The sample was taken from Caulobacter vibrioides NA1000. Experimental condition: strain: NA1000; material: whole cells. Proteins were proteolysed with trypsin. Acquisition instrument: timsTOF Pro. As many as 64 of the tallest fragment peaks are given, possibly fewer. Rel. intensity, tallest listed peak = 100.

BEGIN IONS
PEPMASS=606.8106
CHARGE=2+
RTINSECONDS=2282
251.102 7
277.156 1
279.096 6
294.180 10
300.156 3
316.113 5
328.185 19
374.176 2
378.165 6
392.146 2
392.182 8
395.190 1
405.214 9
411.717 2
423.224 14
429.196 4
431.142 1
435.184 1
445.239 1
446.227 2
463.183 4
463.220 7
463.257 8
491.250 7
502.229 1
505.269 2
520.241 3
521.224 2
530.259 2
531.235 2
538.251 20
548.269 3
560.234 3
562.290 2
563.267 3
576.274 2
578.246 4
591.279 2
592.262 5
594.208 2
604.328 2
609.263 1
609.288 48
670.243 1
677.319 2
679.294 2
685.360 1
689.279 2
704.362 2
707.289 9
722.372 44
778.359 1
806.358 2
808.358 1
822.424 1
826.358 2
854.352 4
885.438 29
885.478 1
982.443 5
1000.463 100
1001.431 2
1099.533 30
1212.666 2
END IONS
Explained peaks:
  294.180 y2
  423.224 y3
  538.251 y4
  609.288 y5
  722.372 y6
  885.438 y7
  1000.463 y8
  1099.533 y9
  328.185 b3
  491.250 b4
  604.328 b5
  277.156 y2-NH3
  405.214 y3-H2O
  520.241 y4-H2O
  521.224 y4-NH3
  591.279 y5-H2O
  592.262 y5-NH3
  704.362 y6-H2O
  982.443 y8-H2O
  463.257 a4
  251.102 internal DY-CO
  279.096 internal DY
  300.156 internal LAD
  316.113 internal ADE
  378.165 internal VDY
  392.146 internal DEF
  392.182 internal DYL
  429.196 internal LADE
  463.183 internal ADEF
  463.220 internal DYLA
Candidates:
1. IVDYLADEFK | secure
Share of listed intensity explained: 85%
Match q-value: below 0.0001
Source protein: Chaperone protein DnaK (dnaK, P20442)
Protein positions: 231-240
Neutral mass: 1211.607 Da